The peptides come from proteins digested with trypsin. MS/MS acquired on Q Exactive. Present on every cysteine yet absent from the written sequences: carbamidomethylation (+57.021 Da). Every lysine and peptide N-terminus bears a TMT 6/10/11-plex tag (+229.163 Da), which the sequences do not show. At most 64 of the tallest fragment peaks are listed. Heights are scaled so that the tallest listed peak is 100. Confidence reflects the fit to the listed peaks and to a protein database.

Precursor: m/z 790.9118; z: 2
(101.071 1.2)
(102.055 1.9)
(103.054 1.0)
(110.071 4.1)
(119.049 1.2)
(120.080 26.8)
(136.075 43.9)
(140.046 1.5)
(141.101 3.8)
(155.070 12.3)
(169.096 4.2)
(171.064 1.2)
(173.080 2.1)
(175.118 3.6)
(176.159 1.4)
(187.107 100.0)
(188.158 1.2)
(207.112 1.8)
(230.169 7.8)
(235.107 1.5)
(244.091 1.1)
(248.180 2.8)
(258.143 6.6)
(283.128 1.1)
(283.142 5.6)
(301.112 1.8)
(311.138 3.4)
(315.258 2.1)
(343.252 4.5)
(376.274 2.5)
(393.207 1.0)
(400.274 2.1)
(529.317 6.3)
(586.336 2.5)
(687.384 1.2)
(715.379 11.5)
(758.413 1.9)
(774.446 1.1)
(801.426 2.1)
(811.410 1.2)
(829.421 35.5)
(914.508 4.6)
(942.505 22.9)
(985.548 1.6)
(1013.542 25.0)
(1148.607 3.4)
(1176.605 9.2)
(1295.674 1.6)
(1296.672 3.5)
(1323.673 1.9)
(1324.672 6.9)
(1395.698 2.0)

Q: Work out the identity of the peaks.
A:
mz,ion
187.11,y2 +PA
258.14,y3 +A
343.25,b1 +L
400.27,b2 +G
529.32,b3 +E
586.34,b4 +G
715.38,b5 +E
829.42,b6 +N
942.51,b7 +L
1013.54,b8 +A
1176.61,b9 +Y
1323.67,b10 +F
169.10,y2-H2O
811.41,b6-H2O
315.26,a1
687.38,a5
801.43,a6
914.51,a7
985.55,a8
1148.61,a9
1295.67,a10
207.11,int. AY-CO
235.11,int. AY
244.09,int. EN
283.14,int. YF-CO
301.11,int. GEN
311.14,int. YF
102.06,imm(E)
120.08,imm(F)
136.08,imm(Y)
230.17,whole tag

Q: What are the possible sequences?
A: LGEGENLAYFAPA
Certainty: almost certain
Next best: none in contention

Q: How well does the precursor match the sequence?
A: By calculation the m/z is 790.9115, which means an error of +0.3 ppm.

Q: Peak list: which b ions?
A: b1, b2, b3, b4, b5, b6, b7, b8, b9 and b10.

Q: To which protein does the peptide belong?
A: SCP domain-containing protein (NEMVEDRAFT_v1g79411, A7RF72), residues 56 to 68.